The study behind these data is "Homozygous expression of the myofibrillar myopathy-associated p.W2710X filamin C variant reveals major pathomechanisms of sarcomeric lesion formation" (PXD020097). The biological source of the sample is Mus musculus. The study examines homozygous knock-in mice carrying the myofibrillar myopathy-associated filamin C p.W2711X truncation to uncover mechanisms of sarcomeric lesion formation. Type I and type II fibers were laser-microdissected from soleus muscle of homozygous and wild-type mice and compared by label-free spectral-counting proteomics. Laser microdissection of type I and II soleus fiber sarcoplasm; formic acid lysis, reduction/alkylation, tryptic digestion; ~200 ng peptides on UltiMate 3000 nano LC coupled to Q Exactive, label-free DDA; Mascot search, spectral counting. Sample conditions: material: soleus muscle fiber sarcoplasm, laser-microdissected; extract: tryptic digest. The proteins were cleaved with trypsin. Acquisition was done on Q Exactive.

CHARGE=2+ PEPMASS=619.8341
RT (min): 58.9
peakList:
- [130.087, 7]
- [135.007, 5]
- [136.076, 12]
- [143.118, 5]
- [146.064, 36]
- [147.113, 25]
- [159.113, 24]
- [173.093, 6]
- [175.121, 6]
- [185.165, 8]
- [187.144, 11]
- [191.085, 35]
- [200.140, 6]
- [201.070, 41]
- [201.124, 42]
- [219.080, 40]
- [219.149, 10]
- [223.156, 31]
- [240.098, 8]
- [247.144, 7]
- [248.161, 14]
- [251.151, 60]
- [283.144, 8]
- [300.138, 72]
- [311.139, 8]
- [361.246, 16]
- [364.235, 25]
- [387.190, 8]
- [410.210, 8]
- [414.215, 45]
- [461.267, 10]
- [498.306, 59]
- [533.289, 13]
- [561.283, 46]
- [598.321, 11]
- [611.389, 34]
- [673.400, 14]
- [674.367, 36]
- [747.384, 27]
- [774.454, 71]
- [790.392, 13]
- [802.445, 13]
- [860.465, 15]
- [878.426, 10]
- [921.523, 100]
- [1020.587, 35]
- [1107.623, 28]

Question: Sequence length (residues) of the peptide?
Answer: 10 residues in total.

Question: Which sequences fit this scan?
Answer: MSVFYLHITK
ID confidence: near certain, 99%

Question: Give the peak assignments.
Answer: y(1)-NH3 = 130.09, Imm-Y = 136.08, y(1) = 147.11, a(2) = 191.09, b(2)-H2O = 201.07, b(2) = 219.08, internal-VF-CO = 219.15, internal-LH-CO = 223.16, internal-VF = 247.14, y(2) = 248.16, internal-LH = 251.15, internal-FY-CO = 283.14, b(3)-H2O = 300.14, internal-FY = 311.14, y(3) = 361.25, internal-LHI = 364.24, internal-VFY = 410.21, internal-YLH = 414.22, y(7)(2+) = 461.27, y(4) = 498.31, internal-FYLH = 561.28, y(5) = 611.39, y(6) = 774.45, b(7) = 878.43, y(7) = 921.52, y(8) = 1020.59, y(9) = 1107.62

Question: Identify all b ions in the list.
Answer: b2 and b7.